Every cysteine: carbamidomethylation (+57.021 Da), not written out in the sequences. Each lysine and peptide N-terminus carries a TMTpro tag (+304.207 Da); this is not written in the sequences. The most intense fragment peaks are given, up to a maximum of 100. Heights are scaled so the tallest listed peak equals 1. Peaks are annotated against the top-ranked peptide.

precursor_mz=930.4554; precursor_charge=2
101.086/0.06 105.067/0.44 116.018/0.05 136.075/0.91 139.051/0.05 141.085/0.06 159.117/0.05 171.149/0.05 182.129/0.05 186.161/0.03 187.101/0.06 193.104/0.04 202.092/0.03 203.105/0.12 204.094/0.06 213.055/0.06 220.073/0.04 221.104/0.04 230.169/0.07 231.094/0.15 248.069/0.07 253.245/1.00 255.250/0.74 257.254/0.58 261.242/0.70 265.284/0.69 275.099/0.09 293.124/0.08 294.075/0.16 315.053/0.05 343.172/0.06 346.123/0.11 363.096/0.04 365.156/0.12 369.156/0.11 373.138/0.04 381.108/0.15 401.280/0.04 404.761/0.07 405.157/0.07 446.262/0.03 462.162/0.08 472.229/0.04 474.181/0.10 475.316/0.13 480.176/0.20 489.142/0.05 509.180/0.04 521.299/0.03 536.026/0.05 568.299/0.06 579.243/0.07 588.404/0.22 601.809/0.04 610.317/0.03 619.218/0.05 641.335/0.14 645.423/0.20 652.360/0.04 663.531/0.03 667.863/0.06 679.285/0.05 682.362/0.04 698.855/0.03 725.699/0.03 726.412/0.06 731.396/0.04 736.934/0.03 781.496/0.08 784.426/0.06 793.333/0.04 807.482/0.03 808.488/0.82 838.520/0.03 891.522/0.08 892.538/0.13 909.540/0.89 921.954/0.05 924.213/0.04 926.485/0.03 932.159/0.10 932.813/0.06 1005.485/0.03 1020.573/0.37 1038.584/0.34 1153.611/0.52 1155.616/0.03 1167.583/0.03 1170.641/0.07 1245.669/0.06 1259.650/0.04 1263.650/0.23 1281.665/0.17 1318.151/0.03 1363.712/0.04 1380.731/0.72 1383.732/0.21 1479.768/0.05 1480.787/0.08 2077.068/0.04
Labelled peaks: 136.075 = Y immonium, 909.540 = b6, 808.488 = b5, 1380.731 = b10, 1153.611 = b8, 1020.573 = b7-H2O, 1038.584 = b7, 1263.650 = b9-H2O, 588.404 = b3, 645.423 = b4, 480.176 = y4, 1281.665 = b9, 294.075 = y2, 381.108 = y3, 475.316 = b2, 346.123 = int. TED, 474.181 = int. TEDQ, 462.162 = y4-H2O, 891.522 = b6-H2O, 248.069 = int. SC, 579.243 = y5, 220.073 = int. SC-CO, 373.138 = int. EDQ, 1363.712 = b10-NH3, 363.096 = y3-H2O
Potential peptides:
  GILGYTEDQVVSCD	very strong
Modifications: only the fixed ones | Matched intensity: 45% | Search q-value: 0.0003 | Termini: one end was not made by the enzyme | Stretches of unproven order: G1-I2, C13-D14

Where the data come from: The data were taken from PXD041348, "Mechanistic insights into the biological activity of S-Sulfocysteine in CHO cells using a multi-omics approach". The sample under study is from Cricetulus griseus. Experimental condition: run type: fraction series; strain: CHO-K1 GS; material: cells; extract: tryptic peptides, high pH reversed-phase fraction; fraction: fraction 1. Enzymatic digestion was performed using trypsin. Which instrument? timsTOF Pro.